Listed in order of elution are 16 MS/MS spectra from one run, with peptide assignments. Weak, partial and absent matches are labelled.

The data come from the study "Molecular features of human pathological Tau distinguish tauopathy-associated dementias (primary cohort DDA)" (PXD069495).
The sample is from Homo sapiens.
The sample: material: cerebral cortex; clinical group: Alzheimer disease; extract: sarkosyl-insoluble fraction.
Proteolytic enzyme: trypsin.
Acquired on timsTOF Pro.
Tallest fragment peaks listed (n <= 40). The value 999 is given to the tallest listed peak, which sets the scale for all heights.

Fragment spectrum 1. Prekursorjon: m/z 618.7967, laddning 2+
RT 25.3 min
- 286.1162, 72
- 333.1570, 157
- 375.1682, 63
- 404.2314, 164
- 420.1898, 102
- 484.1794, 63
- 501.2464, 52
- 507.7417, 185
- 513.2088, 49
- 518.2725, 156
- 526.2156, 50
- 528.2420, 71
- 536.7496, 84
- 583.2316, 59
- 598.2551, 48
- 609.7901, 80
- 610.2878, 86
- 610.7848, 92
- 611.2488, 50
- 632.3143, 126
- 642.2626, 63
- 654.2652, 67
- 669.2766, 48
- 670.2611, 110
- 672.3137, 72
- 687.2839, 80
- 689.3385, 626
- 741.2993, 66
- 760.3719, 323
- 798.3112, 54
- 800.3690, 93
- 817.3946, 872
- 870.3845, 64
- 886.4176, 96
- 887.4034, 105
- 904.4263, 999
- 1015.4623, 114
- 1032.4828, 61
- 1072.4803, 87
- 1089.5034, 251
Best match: FGQSGAGNNWAK
Match probability: 99%
Formula: C54H77N17O17
Cleavages seen: 9 of 11
Residues the ladder does not order: W10-K12
Peaks accounted for: 286.12 [int GNN]; 333.16 [b_3]; 404.23 [y_3]; 420.19 [b_4]; 501.25 [y_4-17]; 507.74 [y_10-18^2]; 518.27 [y_4]; 536.75 [y_11-17^2]; 609.79 [parent-18^2]; 610.29 [parent-18^2 isotope]; 610.78 [parent-18^2 2nd isotope]; 632.31 [y_5]; 672.31 [y_6-17]; 689.34 [y_6]; 760.37 [y_7]; 800.37 [y_8-17]; 817.39 [y_8]; 886.42 [y_9-18]; 887.40 [y_9-17]; 904.43 [y_9]; 1015.46 [y_10-17]; 1032.48 [y_10]; 1089.50 [y_11]

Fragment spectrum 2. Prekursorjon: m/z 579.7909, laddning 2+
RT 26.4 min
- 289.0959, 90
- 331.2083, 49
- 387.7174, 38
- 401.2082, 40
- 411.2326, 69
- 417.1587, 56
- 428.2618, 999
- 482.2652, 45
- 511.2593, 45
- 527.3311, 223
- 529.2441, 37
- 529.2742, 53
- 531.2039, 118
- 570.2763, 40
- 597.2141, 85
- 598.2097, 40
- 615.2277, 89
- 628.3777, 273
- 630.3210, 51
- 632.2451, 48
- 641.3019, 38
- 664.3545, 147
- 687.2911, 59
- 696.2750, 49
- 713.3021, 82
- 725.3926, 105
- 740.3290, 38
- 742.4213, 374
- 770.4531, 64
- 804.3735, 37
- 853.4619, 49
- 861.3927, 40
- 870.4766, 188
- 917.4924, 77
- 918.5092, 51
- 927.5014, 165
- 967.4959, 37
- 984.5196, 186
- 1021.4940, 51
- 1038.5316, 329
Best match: C(+71.04)GGQNTVPGVR
Match probability: 99%
Formula: C46H79N17O16S
Cleavages seen: 8 of 10
Residues the ladder does not order: G9-R11
Peaks accounted for: 289.10 [b_3]; 331.21 [y_3]; 411.23 [y_4-17]; 417.16 [b_4]; 428.26 [y_4]; 527.33 [y_5]; 531.20 [b_5]; 628.38 [y_6]; 632.25 [b_6]; 713.30 [b_7-18]; 725.39 [y_7-17]; 742.42 [y_7]; 853.46 [y_8-17]; 870.48 [y_8]; 927.50 [y_9]; 967.50 [y_10-17]; 984.52 [y_10]

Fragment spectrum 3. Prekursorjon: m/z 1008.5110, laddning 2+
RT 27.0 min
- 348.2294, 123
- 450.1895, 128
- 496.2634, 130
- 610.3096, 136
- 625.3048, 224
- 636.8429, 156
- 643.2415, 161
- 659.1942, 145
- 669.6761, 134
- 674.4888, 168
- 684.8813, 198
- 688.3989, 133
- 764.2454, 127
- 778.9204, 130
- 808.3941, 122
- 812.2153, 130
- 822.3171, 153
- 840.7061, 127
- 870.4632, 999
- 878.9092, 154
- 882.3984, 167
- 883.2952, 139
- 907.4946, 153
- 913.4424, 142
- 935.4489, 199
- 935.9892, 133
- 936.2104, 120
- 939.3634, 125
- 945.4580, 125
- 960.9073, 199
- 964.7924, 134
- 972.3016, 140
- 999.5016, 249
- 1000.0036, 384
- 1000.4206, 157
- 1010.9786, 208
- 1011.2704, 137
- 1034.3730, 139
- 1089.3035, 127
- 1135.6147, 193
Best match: (+27.99)-C(+71.04)GSLGNIHHKPGGGQVEVK
Match probability: 30%
Could also be: C(+71.04)GS(+27.99)LGNIHHKPGGGQVEVK - 5%; anything else - 65%
Peaks accounted for under the best match: 636.84 [y_12^2]; 684.88 [y_13-17^2]; 778.92 [y_15^2]; 870.46 [y_9]; 907.49 [y_18^2]; 935.45 [b_18^2]; 999.50 [parent-18^2]; 1000.00 [parent-17^2]; 1135.61 [y_11]

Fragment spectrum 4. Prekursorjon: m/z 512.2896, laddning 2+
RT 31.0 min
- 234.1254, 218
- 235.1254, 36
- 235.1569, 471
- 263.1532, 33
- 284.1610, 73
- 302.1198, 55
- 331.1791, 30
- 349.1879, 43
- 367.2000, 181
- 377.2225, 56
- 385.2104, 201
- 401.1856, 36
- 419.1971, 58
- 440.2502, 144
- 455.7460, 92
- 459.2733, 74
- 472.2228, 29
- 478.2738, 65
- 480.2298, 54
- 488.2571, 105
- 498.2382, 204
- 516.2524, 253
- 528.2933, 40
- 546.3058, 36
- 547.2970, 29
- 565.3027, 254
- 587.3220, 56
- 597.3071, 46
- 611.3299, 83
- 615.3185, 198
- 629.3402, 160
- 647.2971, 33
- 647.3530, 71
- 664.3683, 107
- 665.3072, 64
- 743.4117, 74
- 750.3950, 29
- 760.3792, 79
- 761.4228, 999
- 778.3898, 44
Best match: (+26.02)-VHPVSTMVK
Match probability: 90%
Cleavages seen: 6 of 8
Residues the ladder does not order: V1-H2, V8-K9
Peaks accounted for: 235.16 [a_2]; 263.15 [b_2]; 284.16 [int PVS]; 377.22 [y_3]; 385.21 [int PVST]; 419.20 [int VSTM]; 459.27 [b_4]; 478.27 [y_4]; 516.25 [int PVSTM]; 528.29 [b_5-18]; 546.31 [b_5]; 547.30 [y_5-18]; 565.30 [y_5]; 615.32 [int PVSTMV]; 629.34 [b_6-18]; 647.35 [b_6]; 664.37 [y_6]; 743.41 [y_7-18]; 750.40 [a_7]; 760.38 [b_7-18]; 761.42 [y_7]; 778.39 [b_7]

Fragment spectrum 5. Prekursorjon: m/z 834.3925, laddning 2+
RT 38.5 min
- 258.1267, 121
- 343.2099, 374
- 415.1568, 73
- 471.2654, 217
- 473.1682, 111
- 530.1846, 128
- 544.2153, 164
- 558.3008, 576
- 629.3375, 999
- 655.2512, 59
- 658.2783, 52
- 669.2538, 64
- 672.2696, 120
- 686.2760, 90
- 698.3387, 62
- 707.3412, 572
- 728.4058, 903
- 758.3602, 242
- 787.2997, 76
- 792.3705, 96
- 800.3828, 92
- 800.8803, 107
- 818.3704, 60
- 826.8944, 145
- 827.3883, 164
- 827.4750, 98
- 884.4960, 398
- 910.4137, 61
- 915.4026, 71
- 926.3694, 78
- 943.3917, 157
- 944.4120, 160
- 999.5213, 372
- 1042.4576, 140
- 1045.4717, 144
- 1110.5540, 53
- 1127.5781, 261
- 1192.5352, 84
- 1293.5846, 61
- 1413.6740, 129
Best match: SSVTTFTGEPNTC(+71.04)PR
Match probability: 90%
Formula: C69H110N20O26S
Cleavages seen: 4 of 14
Residues the ladder does not order: S1-T4, T7-E9, P10-R15
Peaks accounted for: 758.36 [y_6]; 910.41 [b_9]; 1045.47 [y_9]; 1192.54 [y_10]; 1293.58 [y_11]

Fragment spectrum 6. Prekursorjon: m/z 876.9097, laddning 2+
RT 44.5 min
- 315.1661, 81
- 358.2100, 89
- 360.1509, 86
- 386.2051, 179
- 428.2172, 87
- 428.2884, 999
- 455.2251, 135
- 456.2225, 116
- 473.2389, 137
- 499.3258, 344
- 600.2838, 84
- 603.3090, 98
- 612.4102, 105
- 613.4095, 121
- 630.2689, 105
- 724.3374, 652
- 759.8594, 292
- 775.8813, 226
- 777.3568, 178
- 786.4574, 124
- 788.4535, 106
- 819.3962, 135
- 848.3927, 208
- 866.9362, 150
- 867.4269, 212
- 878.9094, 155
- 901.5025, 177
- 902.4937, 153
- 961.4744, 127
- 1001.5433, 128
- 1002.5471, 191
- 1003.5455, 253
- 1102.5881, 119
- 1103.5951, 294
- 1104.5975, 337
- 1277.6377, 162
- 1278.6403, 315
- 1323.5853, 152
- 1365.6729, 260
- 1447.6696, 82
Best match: AYAPSGC(+71.04)AIAC(+71.04)GGLDNK
Match probability: 90%
Formula: C73H117N21O25S2
Cleavages seen: 6 of 16
Residues the ladder does not order: A1-Y2, P4-A8, G12-K17
Peaks accounted for: 600.28 [int PSGC(+71.04)AI]; 603.31 [y_6]; 724.34 [y_14^2]; 759.86 [y_15^2]; 777.36 [y_7]; 848.39 [y_8]; 961.47 [y_9]; 1447.67 [y_14]

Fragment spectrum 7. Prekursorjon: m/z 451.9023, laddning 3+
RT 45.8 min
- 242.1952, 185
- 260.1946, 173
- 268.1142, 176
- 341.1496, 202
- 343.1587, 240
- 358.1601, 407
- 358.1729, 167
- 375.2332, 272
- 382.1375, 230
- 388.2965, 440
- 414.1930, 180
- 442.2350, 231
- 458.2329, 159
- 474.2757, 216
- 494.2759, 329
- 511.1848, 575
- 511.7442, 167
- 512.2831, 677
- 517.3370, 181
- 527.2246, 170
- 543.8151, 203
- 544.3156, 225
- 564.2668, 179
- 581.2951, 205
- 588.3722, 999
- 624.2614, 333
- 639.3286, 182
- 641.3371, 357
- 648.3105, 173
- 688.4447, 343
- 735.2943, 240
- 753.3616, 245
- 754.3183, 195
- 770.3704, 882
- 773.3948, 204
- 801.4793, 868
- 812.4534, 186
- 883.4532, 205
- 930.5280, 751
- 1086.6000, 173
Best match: ILDEIEEHN(+0.98)IK
Match probability: 98%
Formula: C59H96N14O22
Cleavages seen: 6 of 10
Residues the ladder does not order: D3-E4, H8-N9, I10-K11
Peaks accounted for: 260.19 [y_2]; 358.16 [int LDE]; 382.14 [int EHN(+0.98)]; 442.24 [y_7^2]; 494.28 [y_4-18]; 512.28 [y_4]; 564.27 [y_9^2]; 641.34 [y_5]; 770.37 [y_6]; 883.45 [y_7]

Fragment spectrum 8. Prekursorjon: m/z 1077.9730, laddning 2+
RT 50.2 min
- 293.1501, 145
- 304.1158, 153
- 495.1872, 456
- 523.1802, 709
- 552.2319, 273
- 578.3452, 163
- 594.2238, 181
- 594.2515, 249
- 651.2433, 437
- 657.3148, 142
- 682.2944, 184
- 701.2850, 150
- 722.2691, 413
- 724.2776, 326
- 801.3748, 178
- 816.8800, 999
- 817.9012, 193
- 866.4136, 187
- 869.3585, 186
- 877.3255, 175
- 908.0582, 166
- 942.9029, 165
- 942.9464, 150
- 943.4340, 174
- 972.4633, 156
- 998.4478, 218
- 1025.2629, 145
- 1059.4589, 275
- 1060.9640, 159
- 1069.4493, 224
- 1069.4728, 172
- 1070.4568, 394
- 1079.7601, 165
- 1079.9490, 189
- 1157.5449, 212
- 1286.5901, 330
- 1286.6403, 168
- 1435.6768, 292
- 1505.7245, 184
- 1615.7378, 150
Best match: SGQC(+47.98)VQAFETHESDINSVR
Match probability: 35%
Could also be: anything else - 65%
Peaks accounted for: 495.19 [a_5]; 523.18 [b_5]; 651.24 [b_6]; 722.27 [b_7]; 816.88 [y_14^2]; 866.41 [y_15^2]; 1069.45 [parent-17^2]; 1157.54 [y_10]; 1286.59 [y_11]; 1615.74 [y_14-17]

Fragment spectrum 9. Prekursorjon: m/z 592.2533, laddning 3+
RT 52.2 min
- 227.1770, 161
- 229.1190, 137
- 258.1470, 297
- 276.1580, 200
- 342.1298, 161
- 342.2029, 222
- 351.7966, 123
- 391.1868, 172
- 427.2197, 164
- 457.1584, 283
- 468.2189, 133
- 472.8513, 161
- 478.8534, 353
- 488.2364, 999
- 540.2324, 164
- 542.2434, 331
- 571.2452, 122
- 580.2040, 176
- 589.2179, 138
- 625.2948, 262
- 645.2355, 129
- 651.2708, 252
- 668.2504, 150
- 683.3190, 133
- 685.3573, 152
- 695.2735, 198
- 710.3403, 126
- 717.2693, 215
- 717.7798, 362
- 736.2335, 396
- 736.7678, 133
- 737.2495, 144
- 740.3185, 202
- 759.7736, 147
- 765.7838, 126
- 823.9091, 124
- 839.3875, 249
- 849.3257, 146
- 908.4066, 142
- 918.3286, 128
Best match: LLDPEDISVDHPDEK and an iron(III) ion in place of three protons (+52.911 Da), position not fixed by the fragments
Match probability: 90%
Peaks accounted for: 227.18 [b_2]; 229.12 [int LD]; 258.15 [y_2-18]; 276.16 [y_2]; 342.13 [int PDE]; 342.20 [b_3]; 391.19 [y_3]; 488.24 [y_4]; 625.29 [y_5]; 717.27 [y_12^2]; 736.23 [b_6]; 740.32 [y_6]; 765.78 [y_13-18^2]; 839.39 [y_7]; 849.33 [b_7]; 908.41 [y_8-18]; 918.33 [b_8-18]

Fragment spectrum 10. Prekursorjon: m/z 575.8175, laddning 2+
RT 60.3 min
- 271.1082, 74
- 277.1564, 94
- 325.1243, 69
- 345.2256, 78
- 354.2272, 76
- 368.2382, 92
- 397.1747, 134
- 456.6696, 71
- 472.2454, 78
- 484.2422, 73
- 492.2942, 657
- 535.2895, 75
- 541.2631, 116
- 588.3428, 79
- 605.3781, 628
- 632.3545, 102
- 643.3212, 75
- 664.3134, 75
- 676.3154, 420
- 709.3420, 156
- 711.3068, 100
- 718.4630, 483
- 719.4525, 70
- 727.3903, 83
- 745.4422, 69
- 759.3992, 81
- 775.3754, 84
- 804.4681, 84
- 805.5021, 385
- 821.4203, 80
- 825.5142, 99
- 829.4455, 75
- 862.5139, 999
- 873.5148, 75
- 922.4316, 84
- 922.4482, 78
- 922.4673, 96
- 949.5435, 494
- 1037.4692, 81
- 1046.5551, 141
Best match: NSSGSILFLGR
Match probability: 99%
Formula: C50H83N15O16
Cleavages seen: 7 of 10
Residues the ladder does not order: N1-S2, L9-R11
Peaks accounted for: 345.23 [y_3]; 492.29 [y_4]; 605.38 [y_5]; 718.46 [y_6]; 805.50 [y_7]; 862.51 [y_8]; 949.54 [y_9]

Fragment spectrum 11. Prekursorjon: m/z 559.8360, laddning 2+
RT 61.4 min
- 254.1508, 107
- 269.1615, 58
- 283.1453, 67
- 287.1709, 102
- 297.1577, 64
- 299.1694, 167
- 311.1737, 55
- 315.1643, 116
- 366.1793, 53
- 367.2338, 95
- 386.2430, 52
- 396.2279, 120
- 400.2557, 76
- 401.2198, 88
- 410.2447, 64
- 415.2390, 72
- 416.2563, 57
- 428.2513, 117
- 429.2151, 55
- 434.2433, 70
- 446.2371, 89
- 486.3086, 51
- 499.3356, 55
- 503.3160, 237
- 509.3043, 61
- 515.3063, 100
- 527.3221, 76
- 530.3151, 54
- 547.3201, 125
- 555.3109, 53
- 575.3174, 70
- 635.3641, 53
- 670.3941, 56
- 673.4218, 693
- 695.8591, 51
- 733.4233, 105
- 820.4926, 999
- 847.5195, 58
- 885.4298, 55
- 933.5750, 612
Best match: GQLFLGGSIVK
Match probability: 80%
Could also be: anything else - 20%
Peaks accounted for: 299.17 [b_3]; 315.16 [int LGGS]; 429.22 [b_4-17]; 446.24 [b_4]; 503.32 [y_5]; 673.42 [y_7]; 820.49 [y_8]; 933.58 [y_9]

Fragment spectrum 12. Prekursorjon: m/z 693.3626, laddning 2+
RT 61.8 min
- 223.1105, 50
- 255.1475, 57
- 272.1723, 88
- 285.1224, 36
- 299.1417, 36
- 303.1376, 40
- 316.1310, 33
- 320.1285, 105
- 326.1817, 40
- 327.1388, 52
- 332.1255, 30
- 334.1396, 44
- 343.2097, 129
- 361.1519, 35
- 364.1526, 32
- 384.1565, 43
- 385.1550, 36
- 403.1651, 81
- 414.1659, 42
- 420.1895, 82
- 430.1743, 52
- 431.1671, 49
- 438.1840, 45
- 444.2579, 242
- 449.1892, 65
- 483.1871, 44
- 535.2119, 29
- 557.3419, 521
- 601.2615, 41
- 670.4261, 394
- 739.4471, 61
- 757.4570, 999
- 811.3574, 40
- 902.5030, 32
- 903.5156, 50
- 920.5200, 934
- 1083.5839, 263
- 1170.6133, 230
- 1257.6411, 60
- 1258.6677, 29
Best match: GASSYYSLLTAPR
Match probability: 99%
Formula: C62H96N16O20
Cleavages seen: 10 of 12
Residues the ladder does not order: G1-A2, P12-R13
Peaks accounted for: 255.15 [y_2-17]; 272.17 [y_2]; 285.12 [b_4-18]; 326.18 [y_3-17]; 343.21 [y_3]; 414.17 [int SYY]; 444.26 [y_4]; 557.34 [y_5]; 670.43 [y_6]; 739.45 [y_7-18]; 757.46 [y_7]; 811.36 [b_8-18]; 902.50 [y_8-18]; 920.52 [y_8]; 1083.58 [y_9]; 1170.61 [y_10]; 1257.64 [y_11]

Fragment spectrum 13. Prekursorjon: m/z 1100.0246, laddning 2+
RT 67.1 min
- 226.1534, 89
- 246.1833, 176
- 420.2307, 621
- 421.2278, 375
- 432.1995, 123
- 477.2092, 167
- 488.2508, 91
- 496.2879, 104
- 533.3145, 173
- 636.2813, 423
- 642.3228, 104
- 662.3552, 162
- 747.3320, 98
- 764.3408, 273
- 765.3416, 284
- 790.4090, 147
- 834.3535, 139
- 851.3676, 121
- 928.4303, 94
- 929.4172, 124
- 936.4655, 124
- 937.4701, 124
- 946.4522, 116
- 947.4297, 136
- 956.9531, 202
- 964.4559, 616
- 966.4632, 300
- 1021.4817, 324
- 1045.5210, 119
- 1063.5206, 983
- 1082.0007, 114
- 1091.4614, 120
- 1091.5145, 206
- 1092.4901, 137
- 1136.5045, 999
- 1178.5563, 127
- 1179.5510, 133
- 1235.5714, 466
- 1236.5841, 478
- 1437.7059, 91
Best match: LC(+71.04)GSGFQSIVN(+0.98)GC(+71.04)QEIC(+71.04)VK
Match probability: 99%
Formula: C92H151N25O31S3
Cleavages seen: 13 of 18
Residues the ladder does not order: L1-S4, G5-F6, V18-K19
Peaks accounted for: 246.18 [y_2]; 420.23 [y_3]; 432.20 [b_4]; 533.31 [y_4]; 636.28 [b_6]; 662.36 [y_5]; 764.34 [b_7]; 790.41 [y_6]; 834.35 [b_8-17]; 851.37 [b_8]; 936.47 [a_9]; 937.47 [a_9 isotope]; 946.45 [b_9-18]; 947.43 [b_9-17]; 964.46 [b_9]; 1021.48 [y_8]; 1045.52 [b_10-18]; 1063.52 [b_10]; 1091.51 [parent-17^2]; 1136.50 [y_9]; 1178.56 [b_11]; 1179.55 [b_11 isotope]; 1235.57 [b_12]; 1236.58 [b_12 isotope]

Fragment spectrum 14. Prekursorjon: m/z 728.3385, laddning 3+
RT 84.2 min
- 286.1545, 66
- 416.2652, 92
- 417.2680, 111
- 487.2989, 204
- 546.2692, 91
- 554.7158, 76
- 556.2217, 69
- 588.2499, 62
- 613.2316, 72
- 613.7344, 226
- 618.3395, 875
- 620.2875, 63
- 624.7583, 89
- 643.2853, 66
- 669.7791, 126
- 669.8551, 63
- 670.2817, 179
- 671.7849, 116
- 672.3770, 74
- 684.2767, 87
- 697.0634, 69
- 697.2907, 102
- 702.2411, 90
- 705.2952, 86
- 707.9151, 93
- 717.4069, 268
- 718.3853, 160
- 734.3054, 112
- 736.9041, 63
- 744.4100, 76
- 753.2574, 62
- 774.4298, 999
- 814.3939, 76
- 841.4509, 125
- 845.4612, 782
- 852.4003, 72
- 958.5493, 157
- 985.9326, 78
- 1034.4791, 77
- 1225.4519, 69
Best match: VIESTQDLGNDLAGVMALQR with an iron(III) ion in place of three protons (+52.911 Da); the site is not settled
Match probability: 40%
Could also be: anything else - 60%
Peaks accounted for: 286.15 [y_2-17]; 416.27 [y_3]; 487.30 [y_4]; 618.34 [y_5]; 717.41 [y_6]; 774.43 [y_7]; 845.46 [y_8]; 958.55 [y_9]; 985.93 [y_18^2]; 1225.45 [b_11]

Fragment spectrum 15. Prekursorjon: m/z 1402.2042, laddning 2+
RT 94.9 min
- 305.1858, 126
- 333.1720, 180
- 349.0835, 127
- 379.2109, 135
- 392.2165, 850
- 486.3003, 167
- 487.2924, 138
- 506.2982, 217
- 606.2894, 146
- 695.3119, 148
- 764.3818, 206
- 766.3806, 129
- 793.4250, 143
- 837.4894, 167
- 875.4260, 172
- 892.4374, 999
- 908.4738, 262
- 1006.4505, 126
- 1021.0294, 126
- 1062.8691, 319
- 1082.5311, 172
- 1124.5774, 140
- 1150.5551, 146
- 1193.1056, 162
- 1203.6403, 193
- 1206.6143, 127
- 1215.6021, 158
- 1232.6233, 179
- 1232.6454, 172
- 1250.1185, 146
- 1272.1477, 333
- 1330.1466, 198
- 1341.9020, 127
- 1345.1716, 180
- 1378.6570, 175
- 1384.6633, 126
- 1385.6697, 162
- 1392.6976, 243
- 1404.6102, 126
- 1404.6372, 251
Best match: not identified

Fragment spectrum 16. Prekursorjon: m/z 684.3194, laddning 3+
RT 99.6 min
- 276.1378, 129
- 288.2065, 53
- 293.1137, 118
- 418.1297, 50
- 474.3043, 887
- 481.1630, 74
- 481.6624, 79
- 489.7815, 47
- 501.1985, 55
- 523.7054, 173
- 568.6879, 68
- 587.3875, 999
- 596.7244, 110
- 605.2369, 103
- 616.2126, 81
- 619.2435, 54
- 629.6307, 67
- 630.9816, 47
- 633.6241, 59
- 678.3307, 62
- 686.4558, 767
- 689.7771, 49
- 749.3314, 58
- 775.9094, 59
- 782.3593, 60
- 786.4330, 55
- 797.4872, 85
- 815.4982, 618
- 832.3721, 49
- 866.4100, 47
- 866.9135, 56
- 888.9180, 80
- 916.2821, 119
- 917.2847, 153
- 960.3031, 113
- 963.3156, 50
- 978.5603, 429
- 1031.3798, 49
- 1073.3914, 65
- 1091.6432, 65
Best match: FQLTDC(+71.04)QIYEVLSVIR + an iron(III) ion in place of three protons (+52.911 Da) (site open)
Match probability: 90%
Peaks accounted for: 276.14 [b_2]; 288.21 [y_2]; 293.11 [int YE]; 474.30 [y_4]; 489.78 [y_8^2]; 587.39 [y_5]; 686.46 [y_6]; 797.49 [y_7-18]; 815.50 [y_7]; 960.30 [b_7]; 978.56 [y_8]; 1073.39 [b_8]; 1091.64 [y_9]